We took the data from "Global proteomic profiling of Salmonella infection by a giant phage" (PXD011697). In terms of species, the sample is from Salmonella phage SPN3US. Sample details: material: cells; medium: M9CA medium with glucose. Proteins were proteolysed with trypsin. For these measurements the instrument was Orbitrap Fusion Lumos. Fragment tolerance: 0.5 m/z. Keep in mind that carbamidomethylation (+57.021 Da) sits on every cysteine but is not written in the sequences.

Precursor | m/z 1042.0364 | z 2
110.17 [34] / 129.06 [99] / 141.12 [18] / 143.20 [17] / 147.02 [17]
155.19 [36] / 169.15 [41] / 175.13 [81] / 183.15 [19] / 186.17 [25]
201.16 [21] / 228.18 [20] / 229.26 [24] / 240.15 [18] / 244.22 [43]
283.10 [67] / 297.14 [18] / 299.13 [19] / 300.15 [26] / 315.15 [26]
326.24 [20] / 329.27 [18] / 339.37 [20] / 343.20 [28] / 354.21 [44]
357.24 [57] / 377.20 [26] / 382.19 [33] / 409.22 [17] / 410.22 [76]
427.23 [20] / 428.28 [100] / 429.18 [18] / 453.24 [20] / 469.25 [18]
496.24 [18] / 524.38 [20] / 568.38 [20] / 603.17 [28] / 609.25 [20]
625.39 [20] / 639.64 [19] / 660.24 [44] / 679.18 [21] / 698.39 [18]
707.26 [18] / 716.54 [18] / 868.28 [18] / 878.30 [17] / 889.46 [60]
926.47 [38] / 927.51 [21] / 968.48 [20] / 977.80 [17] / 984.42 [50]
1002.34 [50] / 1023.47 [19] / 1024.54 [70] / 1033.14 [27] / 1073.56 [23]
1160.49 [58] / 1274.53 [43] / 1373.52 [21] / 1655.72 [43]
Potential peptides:
* IDKAPANVNSALTQGPEMAR	99%
Modifications: none
Chemical formula: C87H147N27O30S
Calculated mass: 2082.0528 Da
Precursor mass error: +2.6 ppm
Bonds covered: 13 of 19
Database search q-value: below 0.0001
Neutral mass: 2082.058 Da
Ion assignments:
mz,ion
428.28,b4
175.13,y1
410.22,b4-H2O
889.46,y8
1160.49,y11
357.24,b3
1002.34,y9
660.24,y6
1655.72,y16
1274.53,y12
603.17,y5
1033.14,parent-H2O 2+
377.20,y3
229.26,b2
1073.56,y10
1373.52,y13
201.16,a2
568.38,a6
228.18,y2-H2O
429.18,b4 isotope
329.27,a3